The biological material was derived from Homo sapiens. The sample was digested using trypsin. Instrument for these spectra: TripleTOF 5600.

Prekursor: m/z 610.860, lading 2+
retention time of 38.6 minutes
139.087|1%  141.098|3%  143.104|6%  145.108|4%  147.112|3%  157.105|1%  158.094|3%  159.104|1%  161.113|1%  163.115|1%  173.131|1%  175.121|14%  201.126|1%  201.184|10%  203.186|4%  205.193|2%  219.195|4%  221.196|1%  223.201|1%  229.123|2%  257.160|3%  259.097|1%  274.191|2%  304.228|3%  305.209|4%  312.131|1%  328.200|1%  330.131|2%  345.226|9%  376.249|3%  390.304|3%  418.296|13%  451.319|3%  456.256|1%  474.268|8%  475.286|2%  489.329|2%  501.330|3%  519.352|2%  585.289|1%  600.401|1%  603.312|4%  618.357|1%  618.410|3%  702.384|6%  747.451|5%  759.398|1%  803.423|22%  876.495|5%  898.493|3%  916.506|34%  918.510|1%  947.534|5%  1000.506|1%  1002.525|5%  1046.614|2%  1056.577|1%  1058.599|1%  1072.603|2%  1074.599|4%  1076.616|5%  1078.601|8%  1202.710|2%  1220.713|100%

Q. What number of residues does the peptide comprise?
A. Its length is 8 residues.

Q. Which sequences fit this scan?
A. [+304.2054]-LTVEEAVR
Posterior probability: 99%

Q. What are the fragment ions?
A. y1-NH3 = 158.094; y1 = 175.121; y4-NH3 2+ = 229.123; y2-NH3 = 257.160; y2 = 274.191; y3-NH3 = 328.200; internal EEA = 330.131; y3 = 345.226; a1 = 390.304; b1 = 418.296; y4-H2O = 456.256; y4 = 474.268; b2-H2O = 501.330; b2 = 519.352; y5-H2O = 585.289; b3-H2O = 600.401; y5 = 603.312; b3 = 618.410; y6 = 702.384; b4 = 747.451; y7 = 803.423; b5 = 876.495; b6 = 947.534; b7 = 1046.614; precursor = 1220.713

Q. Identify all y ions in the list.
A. y1, y2, y3, y4, y5, y6 and y7.

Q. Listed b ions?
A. b1, b2, b3, b4, b5, b6 and b7.